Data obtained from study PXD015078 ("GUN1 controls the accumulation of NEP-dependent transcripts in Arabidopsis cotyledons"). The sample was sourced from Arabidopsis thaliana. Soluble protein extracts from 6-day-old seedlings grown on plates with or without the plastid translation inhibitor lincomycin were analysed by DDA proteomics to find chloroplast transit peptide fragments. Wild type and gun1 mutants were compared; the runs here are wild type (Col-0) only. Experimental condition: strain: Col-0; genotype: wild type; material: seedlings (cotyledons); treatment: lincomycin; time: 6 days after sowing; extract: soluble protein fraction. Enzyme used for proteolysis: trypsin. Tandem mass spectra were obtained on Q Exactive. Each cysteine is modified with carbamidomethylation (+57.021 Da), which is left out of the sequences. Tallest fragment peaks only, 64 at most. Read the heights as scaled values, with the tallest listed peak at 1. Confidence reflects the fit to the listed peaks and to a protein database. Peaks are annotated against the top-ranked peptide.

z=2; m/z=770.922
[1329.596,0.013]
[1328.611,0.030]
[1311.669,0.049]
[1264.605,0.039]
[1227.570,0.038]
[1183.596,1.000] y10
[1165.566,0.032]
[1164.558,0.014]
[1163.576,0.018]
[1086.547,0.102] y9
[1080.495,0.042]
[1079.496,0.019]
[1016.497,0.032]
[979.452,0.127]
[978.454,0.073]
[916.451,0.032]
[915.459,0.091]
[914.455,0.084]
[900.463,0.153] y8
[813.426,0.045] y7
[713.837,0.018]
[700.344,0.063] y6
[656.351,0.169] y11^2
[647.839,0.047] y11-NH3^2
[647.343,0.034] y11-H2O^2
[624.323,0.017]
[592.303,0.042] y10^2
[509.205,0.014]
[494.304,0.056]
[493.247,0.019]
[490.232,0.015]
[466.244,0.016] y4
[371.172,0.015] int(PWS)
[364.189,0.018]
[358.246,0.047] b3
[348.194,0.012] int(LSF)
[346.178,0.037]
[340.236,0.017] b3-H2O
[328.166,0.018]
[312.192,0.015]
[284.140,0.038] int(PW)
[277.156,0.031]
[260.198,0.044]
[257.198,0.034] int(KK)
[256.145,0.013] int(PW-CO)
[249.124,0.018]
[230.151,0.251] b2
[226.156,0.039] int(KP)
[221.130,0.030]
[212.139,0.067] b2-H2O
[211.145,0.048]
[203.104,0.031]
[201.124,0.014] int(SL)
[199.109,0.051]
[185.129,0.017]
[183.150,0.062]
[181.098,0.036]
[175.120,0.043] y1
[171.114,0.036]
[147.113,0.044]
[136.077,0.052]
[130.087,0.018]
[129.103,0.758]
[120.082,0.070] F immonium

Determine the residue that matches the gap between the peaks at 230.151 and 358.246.
The gap is 128.095, which matches lysine (K), residue mass 128.095.

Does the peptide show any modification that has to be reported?
No, there is none to report.

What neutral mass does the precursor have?
Computed: 1539.829 Da. Method: (m/z − 1.00728) × 2.

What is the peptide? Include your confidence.
TKKPWSLSFSFGR [0.99]